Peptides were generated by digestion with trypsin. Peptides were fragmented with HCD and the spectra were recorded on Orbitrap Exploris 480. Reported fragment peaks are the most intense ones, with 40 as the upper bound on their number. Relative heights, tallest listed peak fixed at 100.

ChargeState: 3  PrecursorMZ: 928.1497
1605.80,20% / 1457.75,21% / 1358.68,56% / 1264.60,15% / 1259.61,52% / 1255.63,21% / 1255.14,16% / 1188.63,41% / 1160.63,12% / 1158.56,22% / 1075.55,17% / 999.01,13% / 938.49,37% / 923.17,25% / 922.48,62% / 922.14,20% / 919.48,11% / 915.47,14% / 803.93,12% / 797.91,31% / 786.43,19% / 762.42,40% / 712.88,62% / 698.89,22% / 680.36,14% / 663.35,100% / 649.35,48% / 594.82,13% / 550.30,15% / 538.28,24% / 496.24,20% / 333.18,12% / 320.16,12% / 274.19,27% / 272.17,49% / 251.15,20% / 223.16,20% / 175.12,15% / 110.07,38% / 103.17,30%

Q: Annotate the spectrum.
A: {"y1": 175.12, "y2": 274.19, "y4": 550.30, "y6": 786.43, "y7": 915.47, "y9": 1158.56, "y10": 1259.61, "y11": 1358.68, "y12": 1457.75, "y13²⁺": 797.91, "b8": 938.49, "b9": 1075.55, "b9²⁺": 538.28, "b10": 1188.63, "b10²⁺": 594.82, "b11²⁺": 663.35, "b12²⁺": 712.88, "b13²⁺": 762.42, "b17²⁺": 999.01, "b14-H2O²⁺": 803.93, "a10": 1160.63, "precursor-H2O³⁺": 922.14, "precursor-NH3³⁺": 922.48, "internal HI-CO": 223.16, "internal HI": 251.15, "immonium H": 110.07}

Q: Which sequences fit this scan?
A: ALTHFRPDHIHVVTNEEHVFEVR (confidence 99%)

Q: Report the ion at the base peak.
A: m/z 663.35 corresponds to b11²⁺, i.e. the first 11 residues (ALTHFRPDHIH), charge 2+.